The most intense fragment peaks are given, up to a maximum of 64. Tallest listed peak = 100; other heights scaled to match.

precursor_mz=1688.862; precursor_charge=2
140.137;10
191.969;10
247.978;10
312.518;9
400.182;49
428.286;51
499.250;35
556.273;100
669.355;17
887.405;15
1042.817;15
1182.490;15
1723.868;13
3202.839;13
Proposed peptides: {"[+43.0058]-IQDVGLVPMGGVMSGAVPAAAAQEAVEEDIPIAK": "tentative, 40%"}
Measured neutral mass: 3375.709 Da
Peak identities: 400.182: b3+, 428.286: y4+, 499.250: b4+, 556.273: b5+, 669.355: b6+

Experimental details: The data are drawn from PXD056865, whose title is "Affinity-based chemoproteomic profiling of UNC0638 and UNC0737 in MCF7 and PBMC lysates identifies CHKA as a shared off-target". Sampled organism(s): Homo sapiens. Experimental condition: strain: MCF7; material: whole cell lysate; extract: affinity pull-down on immobilised UNC0965 (biotinylated UNC0638). The digesting enzyme was trypsin. MS instrument: Q Exactive. Charge deconvolution was applied to those fragments whose charge was readable.